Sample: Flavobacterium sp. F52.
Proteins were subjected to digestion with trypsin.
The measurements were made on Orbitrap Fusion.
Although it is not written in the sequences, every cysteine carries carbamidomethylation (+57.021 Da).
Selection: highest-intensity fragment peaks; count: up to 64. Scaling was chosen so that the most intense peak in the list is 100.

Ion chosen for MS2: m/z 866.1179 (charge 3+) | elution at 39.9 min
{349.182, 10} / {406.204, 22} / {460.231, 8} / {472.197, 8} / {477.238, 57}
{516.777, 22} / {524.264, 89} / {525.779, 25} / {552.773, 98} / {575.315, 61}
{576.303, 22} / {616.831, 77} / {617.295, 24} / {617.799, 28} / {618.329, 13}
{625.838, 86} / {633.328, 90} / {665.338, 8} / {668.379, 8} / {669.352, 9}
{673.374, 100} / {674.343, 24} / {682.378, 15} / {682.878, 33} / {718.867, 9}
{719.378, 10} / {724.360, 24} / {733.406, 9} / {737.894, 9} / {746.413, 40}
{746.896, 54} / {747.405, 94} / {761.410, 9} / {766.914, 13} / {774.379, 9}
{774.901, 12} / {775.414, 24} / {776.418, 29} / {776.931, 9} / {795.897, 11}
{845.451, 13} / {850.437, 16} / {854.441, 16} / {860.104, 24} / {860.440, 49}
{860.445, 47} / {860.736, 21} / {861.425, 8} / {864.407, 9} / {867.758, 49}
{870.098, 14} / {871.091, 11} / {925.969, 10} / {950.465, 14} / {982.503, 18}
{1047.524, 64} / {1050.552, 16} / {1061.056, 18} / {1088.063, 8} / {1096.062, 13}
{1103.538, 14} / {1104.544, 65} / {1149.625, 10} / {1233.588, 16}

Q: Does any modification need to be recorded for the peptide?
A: Yes. What should be reported: oxidation on M18.

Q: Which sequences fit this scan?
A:
1) GISHIDNISLVTLEGPGM(+15.99)IGVAGSSR 99%

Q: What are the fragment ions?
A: 349.182 -> y3, 406.204 -> y4, 477.238 -> y5, 576.303 -> y6, 633.328 -> y7, 746.413 -> y8, 950.465 -> y10, 1047.524 -> y11, 524.264 -> y11^2, 1104.544 -> y12, 552.773 -> y12^2, 1233.588 -> y13, 617.295 -> y13^2, 724.360 -> y15^2, 850.437 -> b8, 1050.552 -> b10, 525.779 -> b10^2, 1149.625 -> b11, 575.315 -> b11^2, 625.838 -> b12^2, 682.378 -> b13^2, 746.896 -> b14^2, 775.414 -> b15^2, 925.969 -> b18^2, 982.503 -> b19^2, 1096.062 -> b22^2, 460.231 -> b9-H2O^2, 516.777 -> b10-H2O^2, 616.831 -> b12-H2O^2, 673.374 -> b13-H2O^2, 737.894 -> b14-H2O^2, 860.104 -> p-H2O^3, 860.445 -> p-NH3^3, 617.799 -> y13^2+i, 747.405 -> b14^2+i, 860.440 -> p-H2O^3+i

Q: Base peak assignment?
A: That's b13-H2O^2 at m/z 673.374, in other words the first 13 residues (GISHIDNISLVTL), charge 2+ after loss of water.